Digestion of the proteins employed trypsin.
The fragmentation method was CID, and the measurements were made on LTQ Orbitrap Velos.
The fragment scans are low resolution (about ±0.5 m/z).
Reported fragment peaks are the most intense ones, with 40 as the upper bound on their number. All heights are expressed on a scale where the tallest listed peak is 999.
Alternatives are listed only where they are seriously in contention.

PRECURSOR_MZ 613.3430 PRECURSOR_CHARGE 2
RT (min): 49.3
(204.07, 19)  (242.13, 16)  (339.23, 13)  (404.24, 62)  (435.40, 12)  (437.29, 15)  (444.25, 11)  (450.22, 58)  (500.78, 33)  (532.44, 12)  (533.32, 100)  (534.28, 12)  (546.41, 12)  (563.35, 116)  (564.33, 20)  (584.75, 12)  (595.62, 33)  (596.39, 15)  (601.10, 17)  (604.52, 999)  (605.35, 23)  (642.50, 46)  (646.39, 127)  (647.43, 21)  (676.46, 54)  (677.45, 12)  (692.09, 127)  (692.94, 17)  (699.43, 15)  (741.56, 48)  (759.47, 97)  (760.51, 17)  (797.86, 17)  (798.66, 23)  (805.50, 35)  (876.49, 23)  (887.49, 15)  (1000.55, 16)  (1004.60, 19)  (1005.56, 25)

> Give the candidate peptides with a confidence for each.
QPLQLLEAEGK (high)

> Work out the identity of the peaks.
m/z 404.24: y4
m/z 450.22: b4-NH3
m/z 500.78: y9^2
m/z 533.32: y5
m/z 534.28: y5 iso1
m/z 563.35: b5-NH3
m/z 564.33: b5-NH3 iso1
m/z 604.52: p-H2O^2
m/z 646.39: y6
m/z 647.43: y6 iso1
m/z 676.46: b6-NH3
m/z 677.45: b6-NH3 iso1
m/z 741.56: y7-H2O
m/z 759.47: y7
m/z 760.51: y7 iso1
m/z 805.50: b7-NH3
m/z 876.49: b8-NH3
m/z 1005.56: b9-NH3

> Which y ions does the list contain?
y4, y5, y6, y7 and y9.